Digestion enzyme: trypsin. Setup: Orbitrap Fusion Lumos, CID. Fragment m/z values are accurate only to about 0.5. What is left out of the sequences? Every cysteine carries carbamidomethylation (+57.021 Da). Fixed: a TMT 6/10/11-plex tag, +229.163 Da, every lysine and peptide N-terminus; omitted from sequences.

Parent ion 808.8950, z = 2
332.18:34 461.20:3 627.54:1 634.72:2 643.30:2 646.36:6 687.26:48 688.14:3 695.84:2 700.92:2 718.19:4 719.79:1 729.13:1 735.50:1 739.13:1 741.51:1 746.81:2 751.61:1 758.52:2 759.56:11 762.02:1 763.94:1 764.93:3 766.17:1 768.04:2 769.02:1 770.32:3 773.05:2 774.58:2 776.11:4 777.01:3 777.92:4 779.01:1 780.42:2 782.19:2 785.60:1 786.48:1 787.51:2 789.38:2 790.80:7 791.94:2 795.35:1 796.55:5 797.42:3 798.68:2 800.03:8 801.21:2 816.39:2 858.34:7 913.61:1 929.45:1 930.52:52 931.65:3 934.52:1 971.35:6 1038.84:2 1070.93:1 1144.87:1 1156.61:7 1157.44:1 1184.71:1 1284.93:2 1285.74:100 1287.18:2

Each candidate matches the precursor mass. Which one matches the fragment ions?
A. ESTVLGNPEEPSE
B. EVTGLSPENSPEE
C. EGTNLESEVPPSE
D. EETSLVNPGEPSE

Choice A, ESTVLGNPEEPSE. In terms of matched b and y ions, the counts are 13 for A, 6 for B, 2 for C and 6 for D.

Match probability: 99%
Interpreted peaks: y3+ (332.18), y4+ (461.20), b4+ (646.36), y6+ (687.26), y6+ iso1 (688.14), b5+ (759.56), p-H2O++ (800.03), y8+ (858.34), b7+ (930.52), b7+ iso1 (931.65), y9+ (971.35), b9+ (1156.61), b9+ iso1 (1157.44), b10+ (1285.74)